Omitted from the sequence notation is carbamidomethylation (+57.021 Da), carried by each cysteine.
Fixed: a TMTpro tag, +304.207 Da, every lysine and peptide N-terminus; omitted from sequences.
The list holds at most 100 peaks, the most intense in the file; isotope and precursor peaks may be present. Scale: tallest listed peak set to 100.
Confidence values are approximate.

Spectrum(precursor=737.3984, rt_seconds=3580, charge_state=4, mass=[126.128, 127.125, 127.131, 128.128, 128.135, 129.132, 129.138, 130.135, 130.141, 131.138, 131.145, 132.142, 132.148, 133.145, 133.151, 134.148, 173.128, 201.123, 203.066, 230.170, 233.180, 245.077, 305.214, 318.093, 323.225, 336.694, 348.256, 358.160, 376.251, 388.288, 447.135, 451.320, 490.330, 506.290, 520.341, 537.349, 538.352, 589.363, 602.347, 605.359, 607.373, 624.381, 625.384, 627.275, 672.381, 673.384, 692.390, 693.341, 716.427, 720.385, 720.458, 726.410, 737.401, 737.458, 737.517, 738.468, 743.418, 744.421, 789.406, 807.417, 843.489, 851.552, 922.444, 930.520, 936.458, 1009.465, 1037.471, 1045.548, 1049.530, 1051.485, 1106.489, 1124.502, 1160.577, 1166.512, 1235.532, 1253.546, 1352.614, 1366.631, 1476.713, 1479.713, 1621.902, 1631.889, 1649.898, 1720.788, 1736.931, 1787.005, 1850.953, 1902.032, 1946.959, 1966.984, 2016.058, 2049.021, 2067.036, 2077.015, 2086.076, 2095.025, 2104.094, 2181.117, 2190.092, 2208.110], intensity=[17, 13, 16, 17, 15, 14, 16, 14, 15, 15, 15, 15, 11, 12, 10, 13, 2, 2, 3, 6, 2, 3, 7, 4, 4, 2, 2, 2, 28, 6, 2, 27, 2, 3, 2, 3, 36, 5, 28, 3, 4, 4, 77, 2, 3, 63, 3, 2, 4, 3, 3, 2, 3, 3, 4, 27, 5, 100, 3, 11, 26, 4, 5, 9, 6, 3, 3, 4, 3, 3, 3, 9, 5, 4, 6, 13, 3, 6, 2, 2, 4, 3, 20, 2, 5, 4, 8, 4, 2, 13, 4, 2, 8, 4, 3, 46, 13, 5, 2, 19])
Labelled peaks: 451.320 (y1 +K) | 538.352 (y2 +S) | 625.384 (y3 +S) | 851.552 (y5 +LL) | 1787.005 (y11) | 1902.032 (y12 +D) | 2104.094 (y14 +SD) | 376.251 (b1 +A) | 602.347 (b3 +PE) | 673.384 (b4 +A) | 744.421 (b5 +A) | 843.489 (b6 +V) | 930.520 (b7 +S) | 1045.548 (b8 +D) | 1160.577 (b9 +D) | 1649.898 (b11 +GK) | 1736.931 (b12 +S) | 1966.984 (b14 +DD) | 520.341 (y2-H2O) | 607.373 (y3-H2O) | 720.458 (y4-H2O) | 2086.076 (y14-H2O) | 726.410 (b5-H2O) | 1631.889 (b11-H2O) | 348.256 (a1) | 716.427 (a5) | 1621.902 (a11) | 737.401 (parent^4) | 173.128 (int(LS-CO)) | 201.123 (int(LS)) | 203.066 (int(SD)) | 245.077 (int(DE)) | 318.093 (int(SDD)) | 358.160 (int(DEL)) | 447.135 (int(SDDE)) | 490.330 (int(GK)) | 605.359 (int(DGK)) | 692.390 (int(DGKS)) | 720.385 (int(DDGK)) | 305.214 (intact tag) | 126.128 (reporter ion) | 127.125 (reporter ion) | 127.131 (reporter ion) | 128.128 (reporter ion) | 128.135 (reporter ion) | 129.132 (reporter ion) | 129.138 (reporter ion) | 130.135 (reporter ion) | 130.141 (reporter ion) | 131.138 (reporter ion) | 131.145 (reporter ion) | 132.142 (reporter ion) | 132.148 (reporter ion) | 133.145 (reporter ion) | 133.151 (reporter ion) | 134.148 (reporter ion)
Top hit: APEAAVSDDGKSDDELLSSK
P(correct): 99%
Precursor error: -0.2 ppm
Intensity explained: 74%
Residues the ladder does not order: P2-E3, G10-K11

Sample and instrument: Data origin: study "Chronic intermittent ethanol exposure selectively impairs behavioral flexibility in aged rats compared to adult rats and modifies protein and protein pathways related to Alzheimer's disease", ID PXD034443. Biological source: Rattus norvegicus. The sample: material: hippocampus; time: young adult (8 weeks old at start); tmt mix: ethanol gavage and water gavage rats; fraction: 15. The peptides result from digestion with trypsin. Run on Q Exactive HF.